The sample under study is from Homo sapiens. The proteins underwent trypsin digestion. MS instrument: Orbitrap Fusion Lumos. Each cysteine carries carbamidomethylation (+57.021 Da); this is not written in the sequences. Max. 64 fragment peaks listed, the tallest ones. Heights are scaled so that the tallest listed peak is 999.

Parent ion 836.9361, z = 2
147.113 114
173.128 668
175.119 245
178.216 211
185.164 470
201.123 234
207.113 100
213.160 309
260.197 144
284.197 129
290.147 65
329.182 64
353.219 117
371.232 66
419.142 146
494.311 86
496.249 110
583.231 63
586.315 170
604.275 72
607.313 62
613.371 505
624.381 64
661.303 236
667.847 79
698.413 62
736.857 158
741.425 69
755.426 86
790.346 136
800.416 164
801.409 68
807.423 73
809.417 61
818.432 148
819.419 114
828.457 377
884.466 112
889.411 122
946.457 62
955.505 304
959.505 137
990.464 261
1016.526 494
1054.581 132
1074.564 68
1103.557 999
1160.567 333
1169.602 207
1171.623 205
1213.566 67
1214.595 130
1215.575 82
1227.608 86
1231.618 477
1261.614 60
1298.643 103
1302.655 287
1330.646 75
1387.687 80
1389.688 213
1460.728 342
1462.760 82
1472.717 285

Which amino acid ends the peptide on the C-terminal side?
R, arginine.

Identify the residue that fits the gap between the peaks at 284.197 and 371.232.
Gap 87.035: serine (S), residue mass 87.032.

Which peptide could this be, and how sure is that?
VIASAQSGMSQPLLDR - 0.99

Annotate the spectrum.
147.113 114 unknown
173.128 668 unknown
175.119 245 y(1)
178.216 211 unknown
185.164 470 a(2)
201.123 234 unknown
207.113 100 unknown
213.160 309 b(2)
260.197 144 unknown
284.197 129 b(3)
290.147 65 y(2)
329.182 64 unknown
353.219 117 b(4)-18
371.232 66 b(4)
419.142 146 unknown
494.311 86 unknown
496.249 110 unknown
583.231 63 unknown
586.315 170 unknown
604.275 72 unknown
607.313 62 y(11)-18^2+
613.371 505 y(5)
624.381 64 unknown
661.303 236 unknown
667.847 79 unknown
698.413 62 unknown
736.857 158 unknown
741.425 69 y(6)
755.426 86 unknown
790.346 136 unknown
800.416 164 unknown
801.409 68 unknown
807.423 73 unknown
809.417 61 unknown
818.432 148 unknown
819.419 114 unknown
828.457 377 y(7)
884.466 112 unknown
889.411 122 unknown
946.457 62 unknown
955.505 304 unknown
959.505 137 y(8)
990.464 261 unknown
1016.526 494 y(9)
1054.581 132 unknown
1074.564 68 unknown
1103.557 999 y(10)
1160.567 333 unknown
1169.602 207 unknown
1171.623 205 unknown
1213.566 67 unknown
1214.595 130 y(11)-17
1215.575 82 unknown
1227.608 86 unknown
1231.618 477 y(11)
1261.614 60 unknown
1298.643 103 unknown
1302.655 287 y(12)
1330.646 75 unknown
1387.687 80 unknown
1389.688 213 y(13)
1460.728 342 y(14)
1462.760 82 unknown
1472.717 285 unknown
Likely interfering peptide: GAGTGGLGLTVEGPCEAK/2 at m/z 837.41, with 147.113: y(1); 661.303: y(6); 790.346: y(7); 889.411: y(8); 990.464: y(9); 1160.567: y(11)